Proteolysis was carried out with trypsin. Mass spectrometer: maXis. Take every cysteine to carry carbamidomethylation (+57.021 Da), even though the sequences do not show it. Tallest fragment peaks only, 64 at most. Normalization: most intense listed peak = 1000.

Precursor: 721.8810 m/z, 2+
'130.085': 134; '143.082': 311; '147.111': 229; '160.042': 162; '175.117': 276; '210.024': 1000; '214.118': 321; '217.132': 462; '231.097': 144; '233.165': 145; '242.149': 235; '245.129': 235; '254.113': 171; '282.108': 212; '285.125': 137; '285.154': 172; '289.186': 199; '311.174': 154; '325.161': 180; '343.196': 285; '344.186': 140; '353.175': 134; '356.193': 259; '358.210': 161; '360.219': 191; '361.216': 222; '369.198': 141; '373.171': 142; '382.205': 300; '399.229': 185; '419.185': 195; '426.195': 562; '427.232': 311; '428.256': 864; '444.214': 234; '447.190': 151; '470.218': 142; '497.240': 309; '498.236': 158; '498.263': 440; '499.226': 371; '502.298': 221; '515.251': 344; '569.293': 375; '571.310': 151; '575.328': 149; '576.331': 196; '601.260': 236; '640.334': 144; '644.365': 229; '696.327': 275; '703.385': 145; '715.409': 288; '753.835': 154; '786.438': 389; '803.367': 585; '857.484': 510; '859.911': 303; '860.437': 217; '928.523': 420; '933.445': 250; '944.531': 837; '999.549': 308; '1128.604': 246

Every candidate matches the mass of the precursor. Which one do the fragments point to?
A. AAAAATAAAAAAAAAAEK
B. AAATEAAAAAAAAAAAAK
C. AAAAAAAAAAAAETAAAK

Answer: B, AAATEAAAAAAAAAAAAK. Matched b and y ions stand at 5 for A, 16 for B and 11 for C.

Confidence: confident, 99%
Peaks accounted for: 130.085 y1-NH3 | 143.082 b2 | 147.111 y1 | 214.118 b3 | 285.154 internal AAAA | 289.186 y3 | 343.196 y4-NH3 | 358.210 y9++ | 360.219 y4 | 373.171 internal AATE | 426.195 b5-H2O | 444.214 b5 | 497.240 b6-H2O | 502.298 y6 | 515.251 b6 | 644.365 y8 | 715.409 y9 | 786.438 y10 | 857.484 y11 | 928.523 y12 | 999.549 y13 | 1128.604 y14